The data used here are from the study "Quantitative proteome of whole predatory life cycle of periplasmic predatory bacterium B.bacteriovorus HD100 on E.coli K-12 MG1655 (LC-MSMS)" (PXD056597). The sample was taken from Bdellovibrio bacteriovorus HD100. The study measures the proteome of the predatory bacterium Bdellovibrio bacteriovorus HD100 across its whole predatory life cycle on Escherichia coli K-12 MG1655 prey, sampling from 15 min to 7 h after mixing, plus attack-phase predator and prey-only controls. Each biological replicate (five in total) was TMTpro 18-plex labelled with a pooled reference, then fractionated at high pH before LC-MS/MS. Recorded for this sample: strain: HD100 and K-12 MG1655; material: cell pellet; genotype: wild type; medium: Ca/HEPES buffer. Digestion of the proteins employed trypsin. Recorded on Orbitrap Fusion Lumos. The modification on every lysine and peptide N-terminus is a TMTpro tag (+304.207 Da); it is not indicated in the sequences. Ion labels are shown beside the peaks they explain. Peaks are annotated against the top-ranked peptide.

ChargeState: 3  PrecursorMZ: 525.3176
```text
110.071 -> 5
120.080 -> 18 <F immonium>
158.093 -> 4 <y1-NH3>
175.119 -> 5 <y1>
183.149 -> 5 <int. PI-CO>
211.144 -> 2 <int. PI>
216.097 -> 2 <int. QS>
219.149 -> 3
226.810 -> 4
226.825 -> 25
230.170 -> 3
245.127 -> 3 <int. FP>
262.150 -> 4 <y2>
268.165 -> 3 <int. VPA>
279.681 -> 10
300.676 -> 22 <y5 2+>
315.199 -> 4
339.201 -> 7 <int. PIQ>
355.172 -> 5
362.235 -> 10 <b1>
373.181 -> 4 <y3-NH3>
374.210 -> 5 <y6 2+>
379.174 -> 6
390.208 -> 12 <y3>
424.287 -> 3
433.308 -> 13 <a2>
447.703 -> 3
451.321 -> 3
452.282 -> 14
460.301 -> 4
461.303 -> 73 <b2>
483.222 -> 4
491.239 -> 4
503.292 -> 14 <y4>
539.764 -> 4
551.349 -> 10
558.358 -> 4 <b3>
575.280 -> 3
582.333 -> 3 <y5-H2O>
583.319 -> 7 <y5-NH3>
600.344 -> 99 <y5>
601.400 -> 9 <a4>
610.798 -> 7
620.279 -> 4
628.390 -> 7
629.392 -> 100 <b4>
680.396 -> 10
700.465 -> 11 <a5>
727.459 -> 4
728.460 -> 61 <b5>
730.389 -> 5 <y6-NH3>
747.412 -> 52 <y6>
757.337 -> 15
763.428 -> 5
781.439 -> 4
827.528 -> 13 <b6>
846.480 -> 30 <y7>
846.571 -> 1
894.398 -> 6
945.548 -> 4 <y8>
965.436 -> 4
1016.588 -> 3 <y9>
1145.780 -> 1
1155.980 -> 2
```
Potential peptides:
1. GVPAVVFPIQSR, 0.99
Mods: only the fixed ones | Chemical formula: C67[13C]7H121N17[15N]2O18 | Error: -0.2 ppm | Share of listed intensity explained: 77% | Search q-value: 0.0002 | Species: Bdellovibrio bacteriovorus | Measured neutral mass: 1572.931 Da | Order not fixed by the main ion series: none
Probably mixed in: FVETVAALAHHEGMGAR (4+), giving 491.239 y5, 551.349 b2, 620.279 y6, 680.396 b3, 757.337 y7, 781.439 b4, 894.398 y8, 965.436 y9